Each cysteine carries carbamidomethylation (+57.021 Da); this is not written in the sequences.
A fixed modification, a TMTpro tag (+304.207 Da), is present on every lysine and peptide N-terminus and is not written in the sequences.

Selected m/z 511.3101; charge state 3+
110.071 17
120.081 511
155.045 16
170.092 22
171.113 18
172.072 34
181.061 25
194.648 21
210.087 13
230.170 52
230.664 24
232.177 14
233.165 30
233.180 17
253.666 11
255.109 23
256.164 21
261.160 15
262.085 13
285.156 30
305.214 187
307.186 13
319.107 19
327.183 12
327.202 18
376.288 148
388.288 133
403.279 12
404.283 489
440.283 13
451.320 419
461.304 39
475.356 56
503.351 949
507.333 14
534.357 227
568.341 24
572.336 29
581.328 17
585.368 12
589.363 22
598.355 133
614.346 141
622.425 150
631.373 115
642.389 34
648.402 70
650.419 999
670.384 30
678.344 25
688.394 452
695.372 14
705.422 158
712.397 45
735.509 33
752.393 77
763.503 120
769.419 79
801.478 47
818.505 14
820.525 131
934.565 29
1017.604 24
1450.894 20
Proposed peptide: VVFLGNM(+15.99)K, firm
Modifications: oxidation on M7
Chemical formula: C58[13C]14H120N12[15N]4O17S
Theoretical neutral mass: 1530.9089 Da
Mass error: -0.3 ppm
Backbone bonds with an ion: 7 of 7
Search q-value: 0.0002
Taxon: Rattus norvegicus
Measured neutral mass: 1530.908 Da
Explained peaks:
| m/z | ion |
|---|---|
| 451.320 | y1 |
| 598.355 | y2 |
| 712.397 | y3 |
| 769.419 | y4 |
| 404.283 | b1 |
| 503.351 | b2 |
| 650.419 | b3 |
| 763.503 | b4 |
| 820.525 | b5 |
| 934.565 | b6 |
| 534.357 | y2-CH4SO |
| 581.328 | y2-NH3 |
| 648.402 | y3-CH4SO |
| 695.372 | y3-NH3 |
| 705.422 | y4-CH4SO |
| 752.393 | y4-NH3 |
| 818.505 | y5-CH4SO |
| 1017.604 | b7-CH4SO |
| 376.288 | a1 |
| 475.356 | a2 |
| 622.425 | a3 |
| 735.509 | a4 |
| 171.113 | internal-LG |
| 172.072 | internal-GN |
| 233.165 | internal-FL-CO |
| 261.160 | internal-FL |
| 262.085 | internal-NM(+15.99) |
| 285.156 | internal-LGN |
| 319.107 | internal-GNM(+15.99) |
| 120.081 | imm F |
| 305.214 | tag ion |

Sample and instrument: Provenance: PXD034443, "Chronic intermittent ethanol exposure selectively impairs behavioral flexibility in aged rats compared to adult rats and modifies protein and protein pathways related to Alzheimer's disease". The sample analysed here came from Rattus norvegicus. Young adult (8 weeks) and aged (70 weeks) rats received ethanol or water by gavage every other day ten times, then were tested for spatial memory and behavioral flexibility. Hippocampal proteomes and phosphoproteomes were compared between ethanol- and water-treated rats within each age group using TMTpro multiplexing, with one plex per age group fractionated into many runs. Experimental condition: material: hippocampus; time: young adult (8 weeks old at start); tmt mix: ethanol gavage and water gavage rats; fraction: 22. Proteins were proteolysed with trypsin. Note that the instrument was Q Exactive HF.